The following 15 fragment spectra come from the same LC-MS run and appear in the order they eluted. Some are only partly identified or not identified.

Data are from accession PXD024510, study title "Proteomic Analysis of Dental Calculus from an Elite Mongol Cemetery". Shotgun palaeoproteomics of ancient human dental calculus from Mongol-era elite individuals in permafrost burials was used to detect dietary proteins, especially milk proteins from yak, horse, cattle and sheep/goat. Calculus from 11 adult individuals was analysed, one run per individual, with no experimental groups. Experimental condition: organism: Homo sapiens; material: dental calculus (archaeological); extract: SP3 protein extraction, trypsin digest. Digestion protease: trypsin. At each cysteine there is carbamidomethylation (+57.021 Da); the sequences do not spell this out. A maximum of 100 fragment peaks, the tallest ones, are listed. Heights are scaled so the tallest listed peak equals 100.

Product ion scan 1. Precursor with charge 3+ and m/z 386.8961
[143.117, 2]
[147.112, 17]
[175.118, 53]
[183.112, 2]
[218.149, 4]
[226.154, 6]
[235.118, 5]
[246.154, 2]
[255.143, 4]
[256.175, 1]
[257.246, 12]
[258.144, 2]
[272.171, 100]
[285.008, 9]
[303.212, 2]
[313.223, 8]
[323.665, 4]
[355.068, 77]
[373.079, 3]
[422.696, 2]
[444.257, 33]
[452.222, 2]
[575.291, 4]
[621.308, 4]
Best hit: none found

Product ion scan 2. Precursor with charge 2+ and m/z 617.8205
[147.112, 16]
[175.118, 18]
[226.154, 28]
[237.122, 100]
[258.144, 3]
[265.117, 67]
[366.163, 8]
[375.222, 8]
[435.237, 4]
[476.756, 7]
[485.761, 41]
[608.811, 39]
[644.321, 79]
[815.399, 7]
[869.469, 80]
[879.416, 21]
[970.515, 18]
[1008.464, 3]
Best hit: TYTPKPGDVEK
ID confidence: fairly high
Formula: C55H87N13O19
Monoisotopic mass: 1233.6241 Da
Explained peaks:
147.112	y1
226.154	int(PK)
237.122	a2
258.144	y2-H2O
265.117	b2
366.163	b3
375.222	y3
435.237	y8^2
476.756	y9-H2O^2
485.761	y9^2
608.811	precursor-H2O^2
644.321	y6
869.469	y8
970.515	y9

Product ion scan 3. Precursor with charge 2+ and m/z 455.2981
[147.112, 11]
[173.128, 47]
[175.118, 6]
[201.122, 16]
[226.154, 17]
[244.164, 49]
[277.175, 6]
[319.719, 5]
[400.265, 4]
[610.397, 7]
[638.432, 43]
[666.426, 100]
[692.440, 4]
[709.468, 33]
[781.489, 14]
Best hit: SLVRPLPK
ID confidence: fairly high
Formula: C42H76N12O10
Monoisotopic mass: 908.5807 Da
Explained peaks:
147.112	y1
173.128	a2
201.122	b2
226.154	y2-H2O
244.164	y2
277.175	b5^2
610.397	y5
638.432	a6
666.426	b6
692.440	y6-NH3
709.468	y6

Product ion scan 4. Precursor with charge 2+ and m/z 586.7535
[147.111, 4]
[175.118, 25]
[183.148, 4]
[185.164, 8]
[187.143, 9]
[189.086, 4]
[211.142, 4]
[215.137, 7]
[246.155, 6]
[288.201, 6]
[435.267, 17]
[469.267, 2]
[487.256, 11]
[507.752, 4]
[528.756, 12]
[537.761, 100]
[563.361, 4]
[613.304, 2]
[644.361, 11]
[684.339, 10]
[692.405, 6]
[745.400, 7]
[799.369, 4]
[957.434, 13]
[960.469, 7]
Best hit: unassigned

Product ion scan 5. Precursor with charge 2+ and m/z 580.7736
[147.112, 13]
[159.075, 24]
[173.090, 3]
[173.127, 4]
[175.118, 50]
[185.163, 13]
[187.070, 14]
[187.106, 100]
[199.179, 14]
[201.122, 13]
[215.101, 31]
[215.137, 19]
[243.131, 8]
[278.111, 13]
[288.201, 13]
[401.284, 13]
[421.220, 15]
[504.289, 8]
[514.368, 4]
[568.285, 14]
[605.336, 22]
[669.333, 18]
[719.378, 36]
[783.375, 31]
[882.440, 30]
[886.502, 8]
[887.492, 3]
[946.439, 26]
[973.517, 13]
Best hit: DVYNTFVM[Oxidation]R
ID confidence: fairly high
Formula: C51H77N13O16S
Monoisotopic mass: 1159.5332 Da
Explained peaks:
175.118	y1
187.106	a2
215.101	b2
278.111	int(YN)
421.220	y3
504.289	y4-CH4SO
568.285	y4
605.336	y5-CH4SO
669.333	y5
719.378	y6-CH4SO
783.375	y6
882.440	y7-CH4SO
946.439	y7

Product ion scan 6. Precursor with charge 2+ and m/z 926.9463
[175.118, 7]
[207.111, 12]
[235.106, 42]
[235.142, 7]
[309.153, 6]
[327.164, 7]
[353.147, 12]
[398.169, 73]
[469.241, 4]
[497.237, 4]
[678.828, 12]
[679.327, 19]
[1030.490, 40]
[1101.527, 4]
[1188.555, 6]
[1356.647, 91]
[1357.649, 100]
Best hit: AYYVPASAPTASSPWER
ID confidence: fairly high
Formula: C85H121N21O26
Monoisotopic mass: 1851.8792 Da
Explained peaks:
175.118	y1
207.111	a2
235.106	b2
327.164	int(PASA)
398.169	b3
469.241	a4
497.237	b4
678.828	y13^2
679.327	y13^2+i
1030.490	y9
1101.527	y10
1188.555	y11
1356.647	y13
1357.649	y13+i

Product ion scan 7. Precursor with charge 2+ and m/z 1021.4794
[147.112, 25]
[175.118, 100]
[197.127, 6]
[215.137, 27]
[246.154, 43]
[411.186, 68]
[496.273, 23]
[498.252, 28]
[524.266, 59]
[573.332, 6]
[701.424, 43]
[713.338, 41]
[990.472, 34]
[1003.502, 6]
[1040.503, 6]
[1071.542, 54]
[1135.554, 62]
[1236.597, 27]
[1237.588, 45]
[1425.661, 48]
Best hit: no peptide assigned

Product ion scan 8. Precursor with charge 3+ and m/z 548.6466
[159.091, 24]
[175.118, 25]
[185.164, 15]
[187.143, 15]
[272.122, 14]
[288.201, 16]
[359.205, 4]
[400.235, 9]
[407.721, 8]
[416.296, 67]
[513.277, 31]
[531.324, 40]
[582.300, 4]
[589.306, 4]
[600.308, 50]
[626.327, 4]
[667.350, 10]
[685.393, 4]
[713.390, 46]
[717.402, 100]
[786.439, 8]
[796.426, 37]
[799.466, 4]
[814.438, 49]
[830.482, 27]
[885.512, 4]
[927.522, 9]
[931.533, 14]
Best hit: RLQDSLTIWDLRK
ID confidence: high
Formula: C73H122N22O21
Monoisotopic mass: 1642.9155 Da
Explained peaks:
159.091	immonium W
359.205	y5^2
407.721	b7^2
416.296	y3
513.277	b4
531.324	y4
582.300	b5-H2O
600.308	b5
685.393	a6
713.390	b6
717.402	y5
786.439	a7
796.426	b7-H2O
814.438	b7
830.482	y6
927.522	b8
931.533	y7

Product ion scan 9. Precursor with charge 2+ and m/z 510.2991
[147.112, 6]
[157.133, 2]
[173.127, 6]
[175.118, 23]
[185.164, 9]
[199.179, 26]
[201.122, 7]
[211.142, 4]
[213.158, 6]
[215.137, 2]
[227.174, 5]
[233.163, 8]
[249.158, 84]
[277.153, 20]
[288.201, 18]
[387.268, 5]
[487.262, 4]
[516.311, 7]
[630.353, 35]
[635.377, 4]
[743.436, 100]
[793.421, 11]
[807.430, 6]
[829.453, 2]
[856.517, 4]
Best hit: YLLNDIIR
ID confidence: fairly high
Formula: C47H78N12O13
Monoisotopic mass: 1018.5811 Da
Explained peaks:
175.118	y1
199.179	int(LL-CO)
227.174	int(LL)
249.158	a2
277.153	b2
288.201	y2
516.311	y4
630.353	y5
743.436	y6
856.517	y7

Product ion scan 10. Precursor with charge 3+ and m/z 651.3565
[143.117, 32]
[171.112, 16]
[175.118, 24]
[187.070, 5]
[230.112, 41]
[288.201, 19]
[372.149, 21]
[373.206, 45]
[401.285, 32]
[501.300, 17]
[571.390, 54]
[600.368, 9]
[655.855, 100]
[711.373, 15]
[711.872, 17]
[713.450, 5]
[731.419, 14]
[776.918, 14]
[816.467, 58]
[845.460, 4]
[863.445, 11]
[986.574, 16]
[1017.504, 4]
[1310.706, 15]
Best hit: GLTQLEPGEQWLVKPEK
ID confidence: fairly high
Formula: C89H142N22O27
Monoisotopic mass: 1951.0415 Da
Explained peaks:
143.117	a2
171.112	b2
187.070	int(GE)
230.112	int(TQ)
373.206	y3
501.300	y4
600.368	y5
655.855	y11^2
711.373	y12-H2O^2
711.872	y12-H2O^2+i
713.450	y6
776.918	y13^2
1310.706	y11
Probably co-isolated: KLLDYTEAGDNCGLLLR (3+), giving y1 175.118, y2 288.201, y3 401.285, y5 571.390, y6 731.419, y7 845.460, b7 863.445, y9 1017.504

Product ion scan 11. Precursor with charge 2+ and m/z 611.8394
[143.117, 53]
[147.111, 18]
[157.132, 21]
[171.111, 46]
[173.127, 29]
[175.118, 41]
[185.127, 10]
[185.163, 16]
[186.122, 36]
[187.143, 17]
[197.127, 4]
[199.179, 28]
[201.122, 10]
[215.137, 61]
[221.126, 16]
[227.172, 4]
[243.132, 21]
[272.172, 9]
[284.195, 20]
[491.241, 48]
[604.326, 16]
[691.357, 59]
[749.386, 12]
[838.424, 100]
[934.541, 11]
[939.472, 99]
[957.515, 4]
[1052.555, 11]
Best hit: GLLTFSISQEK
ID confidence: high
Formula: C55H91N13O18
Monoisotopic mass: 1221.6605 Da
Explained peaks:
143.117	a2
147.111	y1
171.111	b2
173.127	int(SI-CO)
187.143	int(LT-CO)
197.127	int(LT-H2O)
199.179	int(LL-CO)
201.122	int(SI)
215.137	int(LT)
227.172	int(LL)
284.195	b3
491.241	y4
604.326	y5
691.357	y6
838.424	y7
939.472	y8
1052.555	y9

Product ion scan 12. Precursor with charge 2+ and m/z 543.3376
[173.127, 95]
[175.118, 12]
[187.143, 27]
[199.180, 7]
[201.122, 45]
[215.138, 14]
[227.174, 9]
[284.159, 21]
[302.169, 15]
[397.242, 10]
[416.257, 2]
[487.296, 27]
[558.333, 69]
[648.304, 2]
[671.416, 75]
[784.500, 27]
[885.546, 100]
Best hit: TVTLLAALQR
ID confidence: high
Formula: C48H88N14O14
Monoisotopic mass: 1084.6604 Da
Explained peaks:
173.127	a2
175.118	y1
187.143	int(TL-CO)
199.180	int(LL-CO)
201.122	b2
215.138	int(TL)
227.174	int(LL)
284.159	b3-H2O
302.169	b3
397.242	b4-H2O
416.257	y3
487.296	y4
558.333	y5
671.416	y6
784.500	y7
885.546	y8

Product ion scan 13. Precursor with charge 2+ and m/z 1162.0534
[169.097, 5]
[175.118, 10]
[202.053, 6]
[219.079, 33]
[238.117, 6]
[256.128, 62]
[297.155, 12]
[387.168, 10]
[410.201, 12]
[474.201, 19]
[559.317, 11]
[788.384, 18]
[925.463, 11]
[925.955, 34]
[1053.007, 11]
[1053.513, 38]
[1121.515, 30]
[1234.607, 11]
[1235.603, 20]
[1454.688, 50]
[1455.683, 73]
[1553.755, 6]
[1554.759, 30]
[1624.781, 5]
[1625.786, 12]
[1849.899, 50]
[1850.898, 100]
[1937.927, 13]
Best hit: no reliable match

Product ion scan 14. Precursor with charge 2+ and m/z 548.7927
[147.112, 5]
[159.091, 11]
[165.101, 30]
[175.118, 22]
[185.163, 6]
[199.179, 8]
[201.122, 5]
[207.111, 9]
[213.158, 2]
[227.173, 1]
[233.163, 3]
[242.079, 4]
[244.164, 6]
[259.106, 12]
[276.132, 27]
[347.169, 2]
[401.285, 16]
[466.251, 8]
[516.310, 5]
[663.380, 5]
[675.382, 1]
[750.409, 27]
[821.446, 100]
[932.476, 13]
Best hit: FQASFDLLR
ID confidence: high
Formula: C51H77N13O14
Monoisotopic mass: 1095.5713 Da
Explained peaks:
175.118	y1
199.179	int(LL-CO)
227.173	int(LL)
259.106	b2-NH3
276.132	b2
347.169	b3
401.285	y3
466.251	y8-H2O^2
516.310	y4
663.380	y5
750.409	y6
821.446	y7
932.476	y8-NH3

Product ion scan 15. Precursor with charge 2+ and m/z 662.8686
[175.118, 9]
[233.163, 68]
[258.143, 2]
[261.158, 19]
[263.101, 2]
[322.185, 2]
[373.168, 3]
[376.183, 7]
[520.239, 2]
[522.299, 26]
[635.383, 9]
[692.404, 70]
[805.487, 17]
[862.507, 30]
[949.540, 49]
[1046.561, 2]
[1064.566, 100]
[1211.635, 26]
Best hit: unassigned